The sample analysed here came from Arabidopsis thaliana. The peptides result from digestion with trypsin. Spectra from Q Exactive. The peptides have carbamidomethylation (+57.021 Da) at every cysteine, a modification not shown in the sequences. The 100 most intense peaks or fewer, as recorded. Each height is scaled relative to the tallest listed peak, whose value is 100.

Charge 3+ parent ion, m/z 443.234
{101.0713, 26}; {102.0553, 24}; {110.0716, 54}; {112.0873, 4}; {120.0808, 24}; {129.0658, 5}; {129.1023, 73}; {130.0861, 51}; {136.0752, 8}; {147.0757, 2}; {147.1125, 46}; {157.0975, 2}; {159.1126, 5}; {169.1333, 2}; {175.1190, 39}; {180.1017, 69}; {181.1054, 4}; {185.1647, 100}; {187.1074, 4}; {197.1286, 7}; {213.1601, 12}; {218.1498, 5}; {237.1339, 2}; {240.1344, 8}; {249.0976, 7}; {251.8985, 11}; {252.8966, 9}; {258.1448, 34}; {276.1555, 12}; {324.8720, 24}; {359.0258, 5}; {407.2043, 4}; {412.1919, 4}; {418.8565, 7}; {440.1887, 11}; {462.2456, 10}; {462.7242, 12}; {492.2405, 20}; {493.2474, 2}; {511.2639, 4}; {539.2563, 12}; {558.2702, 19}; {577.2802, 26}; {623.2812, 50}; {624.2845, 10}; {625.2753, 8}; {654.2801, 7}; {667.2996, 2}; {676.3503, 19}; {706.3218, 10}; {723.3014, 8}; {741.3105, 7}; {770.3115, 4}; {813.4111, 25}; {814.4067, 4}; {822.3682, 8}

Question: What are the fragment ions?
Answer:
ion	m/z
y1+	147.11
y2+	276.16
y5+	577.28
y6+	676.35
y7+	813.41
y7++	407.20
y10++	558.27
b2+	213.16
y1-H2O+	129.10
y1-NH3+	130.09
y2-H2O+	258.14
y8-NH3++	462.72
a2+	185.16
int(VS-CO)	159.11
int(VS)	187.11
int(HV)	237.13
int(SSQH)	440.19
imm. Q	101.07
imm. E	102.06
imm. H	110.07

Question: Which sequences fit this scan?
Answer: LVSSQHVDSVEK - 99%

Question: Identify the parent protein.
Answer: Glutathione gamma-glutamylcysteinyltransferase 1 (PCS1, Q9S7Z3), residues 250 to 261 (other genes whose proteins hold it: 1).

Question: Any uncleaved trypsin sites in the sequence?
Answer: No missed sites.

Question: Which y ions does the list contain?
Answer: y1, y2, y5, y6, y7 and y10.

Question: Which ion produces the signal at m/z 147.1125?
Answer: Assignment for m/z 147.1125: y1+, i.e. the last residue (K), charge 1+.